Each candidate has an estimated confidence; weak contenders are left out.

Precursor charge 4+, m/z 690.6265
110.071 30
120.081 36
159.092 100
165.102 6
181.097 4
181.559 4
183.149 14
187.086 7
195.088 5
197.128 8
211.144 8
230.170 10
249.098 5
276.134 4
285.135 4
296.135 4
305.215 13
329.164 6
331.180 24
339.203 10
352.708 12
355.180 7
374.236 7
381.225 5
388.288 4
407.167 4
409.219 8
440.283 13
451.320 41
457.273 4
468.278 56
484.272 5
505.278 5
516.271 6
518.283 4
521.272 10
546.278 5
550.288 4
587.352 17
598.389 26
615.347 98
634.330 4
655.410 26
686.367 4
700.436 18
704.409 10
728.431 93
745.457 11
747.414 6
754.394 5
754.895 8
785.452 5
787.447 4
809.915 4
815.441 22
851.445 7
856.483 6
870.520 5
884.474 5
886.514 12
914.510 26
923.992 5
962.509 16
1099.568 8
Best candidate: [TMTpro]-YFLWPLQHGTLHFC[Carbamidomethyl]GFK[TMTpro], probability 99%
Mods: a TMTpro tag on the N-terminus, carbamidomethylation on C14 and a TMTpro tag on K17
Formula: C122[13C]14H193N27[15N]4O28S
Explained intensity: 77%
Cleavages seen: 11 of 16
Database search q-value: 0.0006
Taxon: Homo sapiens
Order taken from the database: P5-Q7, H8-L11
Fragment assignments: 451.320 (y1 +K[TMTpro]), 598.389 (y2 +F), 655.410 (y3 +G), 815.441 (y4 +C[Carbamidomethyl]), 962.509 (y5 +F), 1099.568 (y6 +H), 550.288 (y6++), 754.394 (y10++), 468.278 (b1 +[TMTpro]-Y), 615.347 (b2 +F), 728.431 (b3 +L), 914.510 (b4 +W), 809.915 (y11-NH3++), 440.283 (a1), 587.352 (a2), 700.436 (a3), 886.514 (a4), 686.367 (parent-NH3++++), 183.149 (PL-CO internal), 195.088 (HG internal), 211.144 (PL internal), 285.135 (HF internal), 296.135 (HGT internal), 339.203 (PLQ internal), 409.219 (HGTL internal), 634.330 (PLQHGT internal), 110.071 (immonium H), 120.081 (immonium F), 159.092 (immonium W), 305.215 (tag ion), 754.895 (y10++ isotope)

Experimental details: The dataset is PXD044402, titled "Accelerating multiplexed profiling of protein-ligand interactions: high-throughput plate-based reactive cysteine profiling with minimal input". This sample is of Homo sapiens origin. Experimental condition: strain: HEK293T; material: cell lysate; extract: DBIA-labelled cysteine peptides, streptavidin enrichment. The proteins were cleaved with trypsin. Fragmentation: HCD; instrument: Orbitrap Eclipse.